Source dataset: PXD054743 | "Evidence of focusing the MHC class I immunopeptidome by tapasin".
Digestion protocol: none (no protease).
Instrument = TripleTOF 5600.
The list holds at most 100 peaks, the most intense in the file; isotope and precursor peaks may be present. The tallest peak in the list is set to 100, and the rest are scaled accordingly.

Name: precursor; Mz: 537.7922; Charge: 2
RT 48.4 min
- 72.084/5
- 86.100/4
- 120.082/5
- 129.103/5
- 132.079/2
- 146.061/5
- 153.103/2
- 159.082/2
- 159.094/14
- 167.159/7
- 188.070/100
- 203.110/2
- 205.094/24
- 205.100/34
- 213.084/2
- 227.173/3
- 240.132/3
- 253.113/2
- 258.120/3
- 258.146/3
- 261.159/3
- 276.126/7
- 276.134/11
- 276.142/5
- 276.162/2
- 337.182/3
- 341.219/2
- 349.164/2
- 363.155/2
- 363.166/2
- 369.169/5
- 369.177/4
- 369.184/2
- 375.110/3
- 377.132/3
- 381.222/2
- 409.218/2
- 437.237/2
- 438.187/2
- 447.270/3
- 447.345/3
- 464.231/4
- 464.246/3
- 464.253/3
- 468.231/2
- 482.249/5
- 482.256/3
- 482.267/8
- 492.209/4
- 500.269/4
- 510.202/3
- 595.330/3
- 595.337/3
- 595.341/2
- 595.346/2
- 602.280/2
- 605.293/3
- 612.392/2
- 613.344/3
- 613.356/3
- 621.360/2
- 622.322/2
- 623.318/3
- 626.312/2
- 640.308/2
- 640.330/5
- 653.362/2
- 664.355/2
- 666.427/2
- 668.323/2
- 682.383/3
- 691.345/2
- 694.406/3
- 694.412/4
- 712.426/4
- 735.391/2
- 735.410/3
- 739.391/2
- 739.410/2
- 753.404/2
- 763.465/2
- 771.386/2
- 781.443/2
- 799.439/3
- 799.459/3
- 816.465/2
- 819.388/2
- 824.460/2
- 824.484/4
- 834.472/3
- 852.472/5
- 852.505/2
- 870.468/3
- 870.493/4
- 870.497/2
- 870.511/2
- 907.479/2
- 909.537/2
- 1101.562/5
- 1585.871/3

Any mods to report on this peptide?
No reportable modification.

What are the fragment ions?
205.100  y1
276.134  y2
363.166  y3
500.269  b4
613.356  b5
712.426  b6
799.459  b7
870.493  b8
369.177  b3-H2O
482.256  b4-H2O
595.346  b5-H2O
694.412  b6-H2O
781.443  b7-H2O
852.472  b8-H2O
240.132  int VSA-H2O
258.146  int VSA
159.094  imm(W)

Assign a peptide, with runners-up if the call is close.
EEKLIVSAW
Conf.: highly likely

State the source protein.
Protein Hook homolog 1 (HOOK1, Q9UJC3), residues 661 to 669.

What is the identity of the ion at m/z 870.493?
It is b8 at m/z 870.493: the first 8 residues (EEKLIVSA), charge 1+.

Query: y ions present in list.
y1, y2 and y3.